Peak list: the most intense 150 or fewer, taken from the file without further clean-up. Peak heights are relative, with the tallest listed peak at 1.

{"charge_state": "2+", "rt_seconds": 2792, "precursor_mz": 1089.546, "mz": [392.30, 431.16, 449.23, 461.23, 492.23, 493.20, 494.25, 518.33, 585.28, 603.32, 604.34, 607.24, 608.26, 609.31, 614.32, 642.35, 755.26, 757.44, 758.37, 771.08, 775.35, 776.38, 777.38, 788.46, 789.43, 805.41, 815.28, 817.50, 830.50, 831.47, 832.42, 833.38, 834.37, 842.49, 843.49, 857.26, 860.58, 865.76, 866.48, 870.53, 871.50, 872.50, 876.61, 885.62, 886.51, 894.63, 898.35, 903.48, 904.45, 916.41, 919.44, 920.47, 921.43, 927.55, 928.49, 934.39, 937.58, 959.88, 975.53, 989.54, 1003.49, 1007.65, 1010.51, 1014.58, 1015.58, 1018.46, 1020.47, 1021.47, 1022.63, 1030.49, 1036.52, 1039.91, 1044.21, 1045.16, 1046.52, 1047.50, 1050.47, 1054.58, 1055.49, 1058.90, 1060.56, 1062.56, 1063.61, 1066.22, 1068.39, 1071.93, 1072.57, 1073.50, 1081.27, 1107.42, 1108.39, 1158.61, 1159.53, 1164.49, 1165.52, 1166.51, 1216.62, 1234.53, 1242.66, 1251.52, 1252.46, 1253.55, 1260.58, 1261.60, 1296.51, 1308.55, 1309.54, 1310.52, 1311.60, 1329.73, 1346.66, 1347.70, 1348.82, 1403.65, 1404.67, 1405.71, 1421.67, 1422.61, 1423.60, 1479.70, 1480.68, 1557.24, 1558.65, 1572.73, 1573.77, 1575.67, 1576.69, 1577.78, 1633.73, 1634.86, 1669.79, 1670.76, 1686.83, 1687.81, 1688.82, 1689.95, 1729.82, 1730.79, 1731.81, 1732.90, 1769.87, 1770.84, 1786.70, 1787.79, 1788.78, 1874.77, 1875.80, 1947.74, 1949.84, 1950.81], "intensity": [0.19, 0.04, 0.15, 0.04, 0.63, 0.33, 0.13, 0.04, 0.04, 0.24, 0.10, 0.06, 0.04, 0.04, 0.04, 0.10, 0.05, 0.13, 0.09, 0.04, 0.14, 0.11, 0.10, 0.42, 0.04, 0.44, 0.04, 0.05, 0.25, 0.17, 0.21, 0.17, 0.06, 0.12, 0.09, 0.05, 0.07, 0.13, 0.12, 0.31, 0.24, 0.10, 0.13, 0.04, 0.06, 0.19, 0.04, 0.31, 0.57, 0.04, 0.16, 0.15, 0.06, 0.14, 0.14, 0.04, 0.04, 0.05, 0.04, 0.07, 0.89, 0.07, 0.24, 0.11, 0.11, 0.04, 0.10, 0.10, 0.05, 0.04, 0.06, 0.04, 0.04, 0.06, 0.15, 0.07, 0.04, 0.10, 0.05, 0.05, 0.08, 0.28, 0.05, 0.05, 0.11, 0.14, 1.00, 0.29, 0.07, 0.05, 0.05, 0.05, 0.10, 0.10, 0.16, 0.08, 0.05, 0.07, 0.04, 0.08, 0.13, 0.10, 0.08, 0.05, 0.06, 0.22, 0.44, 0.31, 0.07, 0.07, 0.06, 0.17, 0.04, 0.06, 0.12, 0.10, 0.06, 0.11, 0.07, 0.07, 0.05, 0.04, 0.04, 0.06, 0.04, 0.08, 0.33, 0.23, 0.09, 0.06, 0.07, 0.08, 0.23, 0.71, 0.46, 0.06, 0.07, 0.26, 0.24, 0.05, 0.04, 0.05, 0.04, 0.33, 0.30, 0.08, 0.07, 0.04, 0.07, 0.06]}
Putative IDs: {"[TMTpro]-SGPGPGLGSGSTSGPADSVMR": 0.99}
PTMs: a TMTpro tag on the N-terminus; Formula: C83[13C]7H149N25[15N]2O33S; Calculated mass: 2177.0707 Da; Share of listed intensity explained: 24%; From protein: Microtubule-associated protein 6 (MAP6, Q96JE9); Precursor neutral mass: 2177.077 Da; Stretches of unproven order: P3-G4, P5-G6, P15-A16, S18-R21
Peak assignments: 492.23 y4; 788.46 y17++; 870.53 b7; 603.32 b4; 1686.83 b17; 1308.55 y14; 832.42 y8; 392.30 b1; 919.44 y9; 449.23 b2; 775.35 y7; 927.55 b8; 757.44 b6; 1404.67 y15-NH3; 842.49 a7; 1014.58 b9; 1405.71 y15-NH3 M+1; 1164.49 y12; 1020.47 y10; 604.34 b4 M+1; 1575.67 y17; 1251.52 y13; 1234.53 y13-NH3; 1729.82 y19; 1421.67 y15; 1346.66 b13; 607.24 y5; 1770.84 y20-NH3 M+1; 1158.61 b11; 1107.42 y11; 585.28 b4-H2O; 431.16 b2-H2O; 1769.87 y20-NH3; 1558.65 y17-NH3; 815.28 y8-NH3; 1786.70 y20; 518.33 a3

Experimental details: The sample comes from Homo sapiens. Sample details: material: retina (macular punch inferior to fovea); mixed in multiplex: post-mortem interval 12 h and 18 h, 7 donors; fraction: high pH fraction 20% acetonitrile. Protease: trypsin. These are CID spectra acquired on Orbitrap Eclipse. Fragment masses are of low resolution, good to about 0.5 m/z.